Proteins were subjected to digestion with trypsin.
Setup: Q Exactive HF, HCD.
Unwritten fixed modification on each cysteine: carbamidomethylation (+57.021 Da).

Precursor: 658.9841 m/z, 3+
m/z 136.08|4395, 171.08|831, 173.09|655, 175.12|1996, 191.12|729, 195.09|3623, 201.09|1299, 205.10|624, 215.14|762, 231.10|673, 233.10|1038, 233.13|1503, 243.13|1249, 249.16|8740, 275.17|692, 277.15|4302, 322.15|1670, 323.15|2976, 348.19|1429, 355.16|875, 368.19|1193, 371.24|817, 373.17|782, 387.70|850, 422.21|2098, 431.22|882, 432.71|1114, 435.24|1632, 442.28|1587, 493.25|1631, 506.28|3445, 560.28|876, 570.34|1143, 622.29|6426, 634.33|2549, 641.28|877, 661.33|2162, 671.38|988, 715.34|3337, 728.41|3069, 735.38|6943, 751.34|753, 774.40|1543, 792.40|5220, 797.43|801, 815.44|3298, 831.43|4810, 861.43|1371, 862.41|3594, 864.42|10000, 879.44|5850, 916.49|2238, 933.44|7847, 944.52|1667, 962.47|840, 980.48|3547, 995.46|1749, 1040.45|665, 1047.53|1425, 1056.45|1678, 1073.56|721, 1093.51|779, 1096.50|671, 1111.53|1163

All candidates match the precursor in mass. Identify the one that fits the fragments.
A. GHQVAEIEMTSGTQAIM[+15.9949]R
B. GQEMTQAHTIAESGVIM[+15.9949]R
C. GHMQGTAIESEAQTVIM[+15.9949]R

Best fit: A
A count of matched b and y ions gives 20 for A, 3 for B and 4 for C.

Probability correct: 0.99
Marked peaks: 173.09: internal AE-CO; 175.12: y1; 195.09: b2; 201.09: internal AE; 205.10: internal MT-CO; 215.14: internal EI-CO; 233.10: internal MT; 243.13: internal EI; 322.15: y2; 323.15: b3; 368.19: b7++; 371.24: y3-CH4SO; 387.70: y7-H2O++; 422.21: b4; 431.22: y8-H2O++; 432.71: b8++; 435.24: y3; 442.28: y4-CH4SO; 493.25: b5; 506.28: y4; 570.34: y5-CH4SO; 622.29: b6; 634.33: y5; 671.38: y6-CH4SO; 728.41: y7-CH4SO; 735.38: b7; 792.40: y7; 815.44: y8-CH4SO; 861.43: y8-H2O; 862.41: y8-NH3; 864.42: b8; 879.44: y8; 916.49: y9-CH4SO; 962.47: y9-H2O; 980.48: y9; 995.46: b9; 1047.53: y10-CH4SO; 1093.51: y10-H2O; 1096.50: b10; 1111.53: y10
Looks chimeric with: AATELGLTAEQGR (2+), giving 373.17: b4; 560.28: y5; 661.33: y6; 831.43: y8; 944.52: y9; 1073.56: y10